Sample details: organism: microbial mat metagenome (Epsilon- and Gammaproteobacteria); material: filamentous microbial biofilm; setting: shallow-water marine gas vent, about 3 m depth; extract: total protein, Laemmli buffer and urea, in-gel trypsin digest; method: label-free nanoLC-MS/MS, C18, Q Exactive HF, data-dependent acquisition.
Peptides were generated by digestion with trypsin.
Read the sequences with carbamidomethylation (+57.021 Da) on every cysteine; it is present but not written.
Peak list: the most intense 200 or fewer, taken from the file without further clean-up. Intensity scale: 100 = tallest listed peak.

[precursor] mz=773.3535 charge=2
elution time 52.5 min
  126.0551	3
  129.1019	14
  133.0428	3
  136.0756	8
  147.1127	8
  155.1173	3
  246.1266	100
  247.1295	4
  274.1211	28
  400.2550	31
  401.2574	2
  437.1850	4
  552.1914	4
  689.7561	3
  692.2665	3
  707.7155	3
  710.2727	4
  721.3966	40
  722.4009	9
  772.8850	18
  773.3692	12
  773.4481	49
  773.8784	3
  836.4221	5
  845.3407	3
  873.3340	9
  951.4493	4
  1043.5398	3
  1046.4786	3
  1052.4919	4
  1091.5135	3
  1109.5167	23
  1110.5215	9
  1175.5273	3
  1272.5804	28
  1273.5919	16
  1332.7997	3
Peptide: CIYGTDDPSHPGVK (high)
Calculated monoisotopic mass: 1544.6929 Da
Precursor error: -0.3 ppm
Precursor neutral mass: 1544.692 Da
Fragment ions: y1-18 = 129.1019, a1 = 133.0428, immonium Y = 136.0756, y1 = 147.1127, a2 = 246.1266, a2+i = 247.1295, b2 = 274.1211, y4 = 400.2550, y4+i = 401.2574, b3 = 437.1850, b6-18 = 692.2665, b6 = 710.2727, y7 = 721.3966, y7+i = 722.4009, y8 = 836.4221, y9 = 951.4493, y10 = 1052.4919, y11-18 = 1091.5135, y11 = 1109.5167, y11+i = 1110.5215, y12 = 1272.5804, y12+i = 1273.5919